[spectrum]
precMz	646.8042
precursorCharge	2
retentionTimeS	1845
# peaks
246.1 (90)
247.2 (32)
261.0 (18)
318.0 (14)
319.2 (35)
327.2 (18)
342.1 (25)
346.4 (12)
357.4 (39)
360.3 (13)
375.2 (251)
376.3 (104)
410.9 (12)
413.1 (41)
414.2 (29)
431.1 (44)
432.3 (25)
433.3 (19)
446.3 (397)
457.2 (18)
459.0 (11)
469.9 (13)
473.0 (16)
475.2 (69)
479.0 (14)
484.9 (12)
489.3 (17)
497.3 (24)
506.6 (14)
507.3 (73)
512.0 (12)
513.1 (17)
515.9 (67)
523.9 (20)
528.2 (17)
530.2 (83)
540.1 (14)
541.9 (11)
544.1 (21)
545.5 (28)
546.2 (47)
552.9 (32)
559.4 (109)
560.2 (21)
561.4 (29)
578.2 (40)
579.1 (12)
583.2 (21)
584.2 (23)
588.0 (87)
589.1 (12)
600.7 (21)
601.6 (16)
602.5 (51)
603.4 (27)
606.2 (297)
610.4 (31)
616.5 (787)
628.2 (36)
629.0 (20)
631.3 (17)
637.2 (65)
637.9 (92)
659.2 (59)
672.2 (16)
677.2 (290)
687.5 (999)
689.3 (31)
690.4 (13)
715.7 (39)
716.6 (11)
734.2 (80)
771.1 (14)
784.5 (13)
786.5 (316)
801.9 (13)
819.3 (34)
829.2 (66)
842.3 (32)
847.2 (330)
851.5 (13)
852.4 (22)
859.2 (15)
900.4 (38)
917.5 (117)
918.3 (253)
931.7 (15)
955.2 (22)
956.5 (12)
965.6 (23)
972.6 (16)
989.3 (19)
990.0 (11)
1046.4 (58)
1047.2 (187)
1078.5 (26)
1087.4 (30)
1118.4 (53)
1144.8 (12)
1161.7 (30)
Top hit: MDEMVAGLAEAR
Confidence: very strong
Chemical formula: C52H89N15O19S2; Mass error: +2.9 ppm; Intensity explained: 72%; Cleavages seen: 11 of 11; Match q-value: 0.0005; Measured neutral mass: 1291.594 Da
Peak assignments:
| m/z | ion |
|---|---|
| 246.1 | y(2) |
| 375.2 | y(3) |
| 446.3 | y(4) |
| 559.4 | y(5) |
| 616.5 | y(6) |
| 687.5 | y(7) |
| 786.5 | y(8) |
| 917.5 | y(9) |
| 1046.4 | y(10) |
| 523.9 | y(10)++ |
| 1161.7 | y(11) |
| 507.3 | b(4) |
| 606.2 | b(5) |
| 677.2 | b(6) |
| 734.2 | b(7) |
| 847.2 | b(8) |
| 918.3 | b(9) |
| 1047.2 | b(10) |
| 1118.4 | b(11) |
| 588.0 | b(5)-H2O |
| 659.2 | b(6)-H2O |
| 578.2 | a(5) |
| 637.9 | precursor-H2O++ |
| 589.1 | b(5)-H2O M+1 |

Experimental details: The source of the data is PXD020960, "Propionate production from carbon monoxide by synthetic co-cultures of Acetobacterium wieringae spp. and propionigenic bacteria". The study covers Acetobacterium wieringae and Anaerotignum neopropionicum DSM 3847. Recorded for this sample: strain: Acetobacterium wieringae strain JM + Anaerotignum neopropionicum DSM 3847; material: cell pellet; treatment: carbon monoxide with 20 mM acetate; medium: basal medium with 1 mM formate, 0.1 g/L yeast extract, 20 mM acetate, CO/N2/CO2 (50:30:20) headspace; time: day 15; extract: SDS lysate, in-gel trypsin digest; fraction: gel slice 3. The protease used was trypsin. Fragment spectra were generated by CID and measured on LTQ Orbitrap. Fragment masses are of low resolution, good to about 0.5 m/z.